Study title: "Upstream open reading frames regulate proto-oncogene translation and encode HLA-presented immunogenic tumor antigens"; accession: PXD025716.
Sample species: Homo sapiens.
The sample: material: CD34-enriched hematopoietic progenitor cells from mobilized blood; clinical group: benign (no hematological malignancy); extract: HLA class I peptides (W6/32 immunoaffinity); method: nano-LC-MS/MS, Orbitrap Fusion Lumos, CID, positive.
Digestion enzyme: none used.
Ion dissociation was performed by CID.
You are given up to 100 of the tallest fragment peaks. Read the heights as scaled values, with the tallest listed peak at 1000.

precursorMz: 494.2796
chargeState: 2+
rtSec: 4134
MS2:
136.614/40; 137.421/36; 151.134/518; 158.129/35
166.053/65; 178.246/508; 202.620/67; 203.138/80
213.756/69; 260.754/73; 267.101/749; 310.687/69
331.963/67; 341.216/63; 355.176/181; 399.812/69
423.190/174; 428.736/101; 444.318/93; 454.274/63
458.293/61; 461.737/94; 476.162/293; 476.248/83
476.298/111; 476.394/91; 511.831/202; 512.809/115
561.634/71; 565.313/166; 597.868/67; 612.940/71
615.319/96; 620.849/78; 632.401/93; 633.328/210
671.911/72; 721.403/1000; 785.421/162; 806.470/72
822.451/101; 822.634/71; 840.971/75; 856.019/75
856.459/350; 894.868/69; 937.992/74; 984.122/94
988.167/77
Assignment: [Gln->pyro-Glu]-QPFTSKLAL
Chance of being right: 90%
Also possible: none
PTMs: cyclisation to pyroglutamate on the N-terminus
Bond coverage: 4 of 8
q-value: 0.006
Protein match: ER degradation-enhancing alpha-mannosidase-like protein 2 (EDEM2, Q9BV94)
Location: 561-569
Precursor neutral mass: 986.545 Da
Order taken from the database: Q1-F3, T4-S5, K6-L7
Ion assignments:
y2 203.138
y4 444.318
y6 632.401
b7 785.421
b8 856.459
b8++ 428.736
Apparently also in the isolation window: APWPIGVTM[Oxidation] [z=2] - y1 166.053, y2 267.101, b3 355.176, y4 423.190, b5 565.313, y6 633.328, b7 721.403, b8 822.451